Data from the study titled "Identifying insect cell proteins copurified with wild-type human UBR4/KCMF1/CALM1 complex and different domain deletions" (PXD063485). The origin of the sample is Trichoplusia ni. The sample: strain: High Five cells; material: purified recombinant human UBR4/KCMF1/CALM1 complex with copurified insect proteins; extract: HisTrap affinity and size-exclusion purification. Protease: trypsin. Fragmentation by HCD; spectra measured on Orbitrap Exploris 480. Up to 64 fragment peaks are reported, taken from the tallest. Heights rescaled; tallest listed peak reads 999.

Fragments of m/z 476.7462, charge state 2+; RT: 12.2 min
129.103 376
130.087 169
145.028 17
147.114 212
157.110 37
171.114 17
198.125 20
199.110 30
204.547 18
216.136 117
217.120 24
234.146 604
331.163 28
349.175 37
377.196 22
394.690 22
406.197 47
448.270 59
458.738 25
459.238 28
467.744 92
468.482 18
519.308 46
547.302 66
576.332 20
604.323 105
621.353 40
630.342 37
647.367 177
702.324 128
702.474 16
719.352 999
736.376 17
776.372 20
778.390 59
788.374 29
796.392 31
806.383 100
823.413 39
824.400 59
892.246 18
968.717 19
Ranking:
1) RGYVAGDSK | 99%
Theoretical neutral mass: 951.4774 Da | Explained intensity: 84% | Bonds covered: 6 of 8 | Observed mass: 951.478 Da
Marked peaks:
- 129.10: y1-H2O
- 130.09: y1-NH3
- 147.11: y1
- 171.11: internal VA
- 216.14: y2-H2O
- 217.12: y2-NH3
- 234.15: y2
- 331.16: y3-H2O
- 349.18: y3
- 377.20: b3
- 394.69: b8-H2O++
- 406.20: y4
- 459.24: b4-NH3
- 467.74: precursor-H2O++
- 519.31: a5
- 547.30: b5
- 576.33: a6
- 604.32: b6
- 702.32: b7-NH3
- 719.35: b7
- 778.39: a8
- 788.37: b8-H2O
- 796.39: y8
- 806.38: b8